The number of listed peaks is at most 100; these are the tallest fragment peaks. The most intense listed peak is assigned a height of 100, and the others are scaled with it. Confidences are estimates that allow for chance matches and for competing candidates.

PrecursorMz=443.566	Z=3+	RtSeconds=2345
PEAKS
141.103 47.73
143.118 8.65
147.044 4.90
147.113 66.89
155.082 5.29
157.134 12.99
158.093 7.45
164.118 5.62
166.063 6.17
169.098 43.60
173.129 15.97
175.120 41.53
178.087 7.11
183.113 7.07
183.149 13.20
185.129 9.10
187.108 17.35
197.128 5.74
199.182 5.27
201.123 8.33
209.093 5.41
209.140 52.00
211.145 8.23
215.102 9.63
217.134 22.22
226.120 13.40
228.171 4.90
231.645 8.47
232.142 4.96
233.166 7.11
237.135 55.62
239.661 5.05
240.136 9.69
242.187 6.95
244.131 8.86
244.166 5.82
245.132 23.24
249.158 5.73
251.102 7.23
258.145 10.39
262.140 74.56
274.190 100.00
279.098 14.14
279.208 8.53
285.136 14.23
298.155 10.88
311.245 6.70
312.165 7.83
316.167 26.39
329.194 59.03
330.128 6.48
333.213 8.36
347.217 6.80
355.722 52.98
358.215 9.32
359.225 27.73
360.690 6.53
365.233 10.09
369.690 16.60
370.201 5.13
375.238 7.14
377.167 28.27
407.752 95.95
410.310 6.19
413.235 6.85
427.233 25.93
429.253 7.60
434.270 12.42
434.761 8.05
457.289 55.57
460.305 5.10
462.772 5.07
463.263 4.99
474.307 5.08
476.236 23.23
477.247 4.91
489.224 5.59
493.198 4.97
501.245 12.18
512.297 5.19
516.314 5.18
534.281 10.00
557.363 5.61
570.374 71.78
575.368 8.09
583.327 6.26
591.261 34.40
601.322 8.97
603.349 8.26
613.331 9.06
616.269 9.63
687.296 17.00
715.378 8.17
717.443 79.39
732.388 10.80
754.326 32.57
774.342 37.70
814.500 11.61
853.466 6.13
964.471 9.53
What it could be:
1. HVKPLYDVDDK | confident
Modified residues: none
Theoretical neutral mass: 1327.6772 Da
Share of listed intensity explained: 26%
Bonds covered: 9 of 10
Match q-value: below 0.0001
Measured neutral mass: 1327.676 Da
Peaks accounted for: y2 at 262.140, y1 at 147.113, b2 at 237.135, a2 at 209.140, y5 at 591.261, y6 at 754.326, y3 at 377.167, b7++ at 427.233, y4 at 476.236, b3 at 365.233, b9++ at 534.281, y8 at 964.471, y2-H2O at 244.131, b4++ at 231.645, b5 at 575.368, b3-H2O at 347.217, int. DVD at 330.128, b7 at 853.466, b5-H2O at 557.363, int. YDVD at 493.198
Probably co-isolated: APFLKPGR (2+, m/z 443.27): b2 at 169.098, y1 at 175.120, y2 at 232.142, b3 at 316.167, y3 at 329.194, b4 at 429.253, y4 at 457.289, y5 at 570.374, y6 at 717.443, y7 at 814.500

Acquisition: Sample: Bombyx mori. Peptides were produced with trypsin as the protease. Instrument: Orbitrap Exploris 480; fragmentation: HCD.